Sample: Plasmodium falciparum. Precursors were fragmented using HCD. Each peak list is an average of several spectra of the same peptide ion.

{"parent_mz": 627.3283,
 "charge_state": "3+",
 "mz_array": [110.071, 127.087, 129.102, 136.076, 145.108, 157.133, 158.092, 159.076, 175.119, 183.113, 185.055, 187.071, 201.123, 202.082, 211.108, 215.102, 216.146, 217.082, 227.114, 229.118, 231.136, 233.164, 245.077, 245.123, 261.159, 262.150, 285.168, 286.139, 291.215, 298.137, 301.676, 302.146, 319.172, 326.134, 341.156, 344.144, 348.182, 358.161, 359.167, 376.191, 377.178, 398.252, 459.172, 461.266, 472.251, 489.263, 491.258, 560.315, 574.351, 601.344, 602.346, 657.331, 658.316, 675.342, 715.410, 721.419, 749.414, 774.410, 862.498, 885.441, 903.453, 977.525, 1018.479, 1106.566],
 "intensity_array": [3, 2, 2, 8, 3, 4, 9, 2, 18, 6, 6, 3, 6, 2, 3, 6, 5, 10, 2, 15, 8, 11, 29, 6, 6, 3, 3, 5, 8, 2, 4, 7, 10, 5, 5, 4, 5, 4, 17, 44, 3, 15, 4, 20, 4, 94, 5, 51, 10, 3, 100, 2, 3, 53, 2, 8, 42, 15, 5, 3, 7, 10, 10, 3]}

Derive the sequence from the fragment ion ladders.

Precursor record: m/z 627.3283 | charge 3+ | neutral mass 1878.963 Da.

Series: y; read from: C-terminus; start: water plus a proton (19.018):
y1 175.119: +156.101 = R
y2 262.150: +87.031 = S
y3 319.172: +57.022 = G
y? 560.315: +241.143 = possibly L/I + Q
y? 675.342: +115.027 = D
y? 774.410: +99.068 = V
y? 903.453: +129.043 = E
y? 1018.479: +115.026 = D
Final y -> MH+: 861.49 = unidentified residues

The b series is read from the N-terminus and starts from a proton (1.007):
b1 216.146: +215.139 = A with the terminal +144.10
b3 489.263: +273.117 = possibly S + W
b4 602.346: +113.083 = L/I
b5 749.414: +147.068 = F
b6 862.498: +113.084 = L/I
b7 977.525: +115.027 = D
b8 1106.566: +129.041 = E

Combined: [+144.1021]-A{273.117}LFLDEVD{241.143}GSR. These steps give only the mass of each gap. L = Leu or Ile.

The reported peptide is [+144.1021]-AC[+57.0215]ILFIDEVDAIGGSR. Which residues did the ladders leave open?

273.117 = C[+57.0215]I (calculated 273.115)
241.143 = AIG (calculated 241.143)
Its calculated mass is 1878.963 Da, and the precursor gives 1878.963.

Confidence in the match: almost certain
Marked peaks: [(175.12, "y1"), (262.15, "y2"), (319.17, "y3"), (560.32, "y6"), (675.34, "y7"), (774.41, "y8"), (903.45, "y9"), (1018.48, "y10"), (216.15, "b1"), (489.26, "b3"), (602.35, "b4"), (749.41, "b5"), (862.50, "b6"), (977.53, "b7"), (1106.57, "b8"), (158.09, "y1-17"), (245.12, "y2-17"), (302.15, "y3-17"), (359.17, "y4-17"), (472.25, "y5-17"), (657.33, "y7-18"), (658.32, "y7-17"), (885.44, "y9-18"), (348.18, "a2"), (461.27, "a3"), (574.35, "a4"), (721.42, "a5"), (159.08, "int. DA-28"), (187.07, "int. DA"), (201.12, "int. ID-28"), (202.08, "int. GGS"), (215.10, "int. VD"), (217.08, "int. DE-28"), (229.12, "int. ID"), (233.16, "int. LF-28"), (245.08, "int. DE"), (261.16, "int. LF"), (286.14, "int. VDA"), (326.13, "int. DEV-18"), (344.14, "int. DEV"), (358.16, "int. IDE"), (376.19, "int. FID"), (459.17, "int. DEVD"), (145.11, "cleaved tag")]